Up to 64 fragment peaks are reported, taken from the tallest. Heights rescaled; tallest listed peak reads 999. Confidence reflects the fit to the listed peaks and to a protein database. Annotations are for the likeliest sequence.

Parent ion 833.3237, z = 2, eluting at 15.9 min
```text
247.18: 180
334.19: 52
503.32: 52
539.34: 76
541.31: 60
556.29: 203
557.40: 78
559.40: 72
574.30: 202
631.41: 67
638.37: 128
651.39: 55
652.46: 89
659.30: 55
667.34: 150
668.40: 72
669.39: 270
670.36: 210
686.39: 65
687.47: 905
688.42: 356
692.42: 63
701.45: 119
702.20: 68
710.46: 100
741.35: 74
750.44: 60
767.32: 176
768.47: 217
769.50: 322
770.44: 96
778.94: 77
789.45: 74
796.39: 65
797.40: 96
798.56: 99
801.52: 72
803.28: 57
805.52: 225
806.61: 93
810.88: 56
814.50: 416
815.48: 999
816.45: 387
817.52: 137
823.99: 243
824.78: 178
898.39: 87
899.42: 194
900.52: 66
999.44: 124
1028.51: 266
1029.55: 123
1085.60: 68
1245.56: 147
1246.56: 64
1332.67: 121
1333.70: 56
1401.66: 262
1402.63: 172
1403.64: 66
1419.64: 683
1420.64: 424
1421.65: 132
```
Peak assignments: y2+ +PM = 247.18 | y3+ +S = 334.19 | y6+ +GC(cam)S = 638.37 | y7+ +E = 767.32 | y8+ +M = 898.39 | y9+ +T = 999.44 | b5+ = 539.34 | b6+ +Q = 667.34 | b7+ +T = 768.47 | b8+ +M = 899.42 | b9+ +E = 1028.51 | b10+ +G = 1085.60 | b11+ +C(cam) = 1245.56 | b12+ +S = 1332.67 | b13+ +S = 1419.64 | b13++ = 710.46 | b7-H2O+ = 750.44 | b13-H2O+ = 1401.66 | b6+ M+1 = 668.40 | b8+ M+1 = 900.52 | b9+ M+1 = 1029.55 | b11+ M+1 = 1246.56 | b12+ M+1 = 1333.70 | b13+ M+1 = 1420.64
Peptide call: AMHQAQTMEGC(cam)SSPM [secure]
PTMs: carbamidomethylation on C11 | Theoretical neutral mass: 1664.6415 Da | Backbone bonds with an ion: 9 of 14 | Source protein: CUGBP Elav-like family member 1 (CELF1, Q92879) | Residues: 167-181 | Protein's organism: Homo sapiens | Peptide ends: one end was not made by the enzyme | Residues the ladder does not order: A1-A5, P14-M15

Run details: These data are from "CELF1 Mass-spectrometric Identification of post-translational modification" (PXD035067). The sample derives from Homo sapiens. Enzyme used for proteolysis: trypsin. For these measurements the instrument was Orbitrap Fusion Lumos and fragmentation was done by CID. Fragment m/z values are accurate only to about 0.5.